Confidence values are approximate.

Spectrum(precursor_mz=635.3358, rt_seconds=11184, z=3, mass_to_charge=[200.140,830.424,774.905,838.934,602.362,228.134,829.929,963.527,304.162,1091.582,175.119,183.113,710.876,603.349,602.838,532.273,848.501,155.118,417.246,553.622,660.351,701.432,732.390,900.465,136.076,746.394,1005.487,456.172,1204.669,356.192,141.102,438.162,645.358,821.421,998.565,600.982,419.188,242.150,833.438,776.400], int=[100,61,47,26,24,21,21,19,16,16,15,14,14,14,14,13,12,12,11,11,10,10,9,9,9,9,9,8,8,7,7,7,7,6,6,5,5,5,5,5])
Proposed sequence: NIQGATDLQDFVGKLER (confidence 0.99)
Mods: none
Chemical formula: C82H134N24O28
Theoretical neutral mass: 1902.9799 Da
Precursor error: +3.0 ppm
Intensity explained: 74%
Bonds covered: 14 of 16
Observed mass: 1902.986 Da
Residues whose order the peaks leave open: N1-I2, G13-K14
Ions assigned:
- 175.12: y1+
- 200.14: a2+
- 228.13: b2+
- 242.15: internal IQ
- 304.16: y2+
- 356.19: b3+
- 417.25: y3+
- 602.36: y5+
- 602.84: y10++
- 660.35: y11++
- 701.43: y6+
- 710.88: y12++
- 746.39: y13++
- 774.91: y14++
- 829.93: y15-H2O++
- 830.42: y15-NH3++
- 838.93: y15++
- 848.50: y7+
- 963.53: y8+
- 1091.58: y9+
- 1204.67: y10+

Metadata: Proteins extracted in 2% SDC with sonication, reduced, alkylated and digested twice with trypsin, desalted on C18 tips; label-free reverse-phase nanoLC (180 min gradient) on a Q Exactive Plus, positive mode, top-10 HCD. Sample details: organism: Synechococcus; treatment: cyanophage infection. Digestion: trypsin. Tandem mass spectra were obtained by HCD.